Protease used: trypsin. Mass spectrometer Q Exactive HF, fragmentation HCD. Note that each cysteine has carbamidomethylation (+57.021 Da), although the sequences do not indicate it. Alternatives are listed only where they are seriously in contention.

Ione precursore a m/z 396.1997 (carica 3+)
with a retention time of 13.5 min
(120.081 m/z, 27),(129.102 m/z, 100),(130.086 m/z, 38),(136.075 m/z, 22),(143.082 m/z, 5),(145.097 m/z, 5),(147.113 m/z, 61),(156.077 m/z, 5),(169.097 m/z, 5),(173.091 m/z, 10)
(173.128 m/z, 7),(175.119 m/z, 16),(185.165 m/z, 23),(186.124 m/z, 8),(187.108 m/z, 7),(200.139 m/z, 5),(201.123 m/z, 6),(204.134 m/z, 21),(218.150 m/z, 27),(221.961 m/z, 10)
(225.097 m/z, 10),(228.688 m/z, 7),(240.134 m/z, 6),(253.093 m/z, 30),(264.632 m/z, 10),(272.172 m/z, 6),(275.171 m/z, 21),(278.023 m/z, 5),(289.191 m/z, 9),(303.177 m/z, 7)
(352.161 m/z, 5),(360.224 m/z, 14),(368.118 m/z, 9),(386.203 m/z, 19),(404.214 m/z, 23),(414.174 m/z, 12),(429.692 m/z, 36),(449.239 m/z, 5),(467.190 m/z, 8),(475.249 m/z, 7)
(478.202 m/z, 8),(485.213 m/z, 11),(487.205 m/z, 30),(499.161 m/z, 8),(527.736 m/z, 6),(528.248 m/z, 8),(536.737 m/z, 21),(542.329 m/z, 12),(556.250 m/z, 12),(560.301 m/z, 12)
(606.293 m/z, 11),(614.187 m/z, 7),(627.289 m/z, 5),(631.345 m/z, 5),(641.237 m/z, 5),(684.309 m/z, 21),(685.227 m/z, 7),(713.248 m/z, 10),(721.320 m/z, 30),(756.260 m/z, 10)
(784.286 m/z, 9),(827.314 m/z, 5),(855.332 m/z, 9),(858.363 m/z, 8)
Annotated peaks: 120.081 (immonium F), 129.102 (y1-H2O), 130.086 (y1-NH3), 147.113 (y1), 186.124 (y2-H2O), 187.108 (y2-NH3), 204.134 (y2), 275.171 (y3), 386.203 (y4-H2O), 404.214 (y4), 414.174 (b3), 485.213 (b4), 556.250 (b5), 560.301 (y6), 627.289 (b6), 631.345 (y7), 684.309 (b7)
Match: FEHAAAGVEAGK, probability 0.99
Modified residues: none; Elemental formula: C52H79N15O17; Calculated mass: 1185.5778 Da; Precursor error: -0.5 ppm; Share of listed intensity explained: 44%; Observed mass: 1185.577 Da; Order taken from the database: F1-H3